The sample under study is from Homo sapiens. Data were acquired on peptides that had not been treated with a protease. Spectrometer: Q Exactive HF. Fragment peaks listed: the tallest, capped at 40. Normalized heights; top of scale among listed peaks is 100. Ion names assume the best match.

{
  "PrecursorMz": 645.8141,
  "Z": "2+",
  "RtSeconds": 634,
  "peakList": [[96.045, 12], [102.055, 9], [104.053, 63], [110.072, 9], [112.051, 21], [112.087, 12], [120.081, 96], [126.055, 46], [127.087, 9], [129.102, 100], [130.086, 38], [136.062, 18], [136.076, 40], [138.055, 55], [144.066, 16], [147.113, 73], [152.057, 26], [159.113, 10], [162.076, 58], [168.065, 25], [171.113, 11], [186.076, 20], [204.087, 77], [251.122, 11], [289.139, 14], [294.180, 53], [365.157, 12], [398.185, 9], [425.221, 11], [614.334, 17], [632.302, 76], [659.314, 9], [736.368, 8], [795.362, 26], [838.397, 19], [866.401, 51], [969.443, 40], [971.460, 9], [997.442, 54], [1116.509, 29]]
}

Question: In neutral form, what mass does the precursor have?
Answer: Take the m/z, subtract 1.00728, multiply what remains by 2, and you get 1289.614 Da.

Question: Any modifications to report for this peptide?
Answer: No reportable modification.

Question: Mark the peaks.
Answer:
mz,ion
104.053,imm(M)
112.087,imm(R-NH3)
120.081,imm(F)
129.102,y1-H2O
130.086,y1-NH3
136.076,imm(Y)
147.113,y1
294.180,y2
398.185,b7(2+)
425.221,y3
632.302,b6
659.314,y5
795.362,b7
866.401,b8
969.443,a9
997.442,b9
1116.509,y10-H2O

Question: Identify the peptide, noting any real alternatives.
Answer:
  RTSTADYAMFK (near certain, 98%)